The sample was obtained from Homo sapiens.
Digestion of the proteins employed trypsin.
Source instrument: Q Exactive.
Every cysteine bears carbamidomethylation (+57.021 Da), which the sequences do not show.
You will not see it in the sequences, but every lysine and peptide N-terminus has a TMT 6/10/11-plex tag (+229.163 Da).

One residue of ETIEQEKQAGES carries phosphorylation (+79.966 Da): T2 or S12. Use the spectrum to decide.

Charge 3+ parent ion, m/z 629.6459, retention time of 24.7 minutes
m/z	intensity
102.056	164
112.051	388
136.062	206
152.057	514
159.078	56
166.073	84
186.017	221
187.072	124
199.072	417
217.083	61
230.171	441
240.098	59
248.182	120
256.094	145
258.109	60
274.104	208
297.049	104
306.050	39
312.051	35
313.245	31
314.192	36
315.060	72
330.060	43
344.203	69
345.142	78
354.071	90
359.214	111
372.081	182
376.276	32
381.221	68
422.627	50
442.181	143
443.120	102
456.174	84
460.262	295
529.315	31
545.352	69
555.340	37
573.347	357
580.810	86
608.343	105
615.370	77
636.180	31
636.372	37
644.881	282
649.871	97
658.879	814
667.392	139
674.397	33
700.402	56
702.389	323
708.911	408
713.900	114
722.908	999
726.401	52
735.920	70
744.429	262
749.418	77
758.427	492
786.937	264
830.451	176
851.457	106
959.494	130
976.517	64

For b7²⁺ at 658.879, b8²⁺ at 722.908 and b9²⁺ at 758.427, S12 gives a match and placement on T2 gives none. The answer is S12, corresponding to ETIEQEKQAGES[Phospho].

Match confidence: firm, 99%
Explained peaks:
102.056,immonium E
159.078,int GE-CO
186.017,y1
187.072,int GE
217.083,y2-H3PO4
230.171,cleaved tag
240.098,int EQ-H2O
258.109,int EQ
274.104,y3-H3PO4
297.049,y2-H2O
315.060,y2
345.142,y4-H3PO4
354.071,y3-H2O
359.214,b1
372.081,y3
443.120,y4
460.262,b2
545.352,a3
555.340,b3-H2O
573.347,b3
615.370,int QEK
649.871,b7-H2O²⁺
658.879,b7²⁺
674.397,a4
702.389,b4
713.900,b8-H2O²⁺
722.908,b8²⁺
749.418,b9-H2O²⁺
758.427,b9²⁺
786.937,b10²⁺
830.451,b5
851.457,b11²⁺
959.494,b6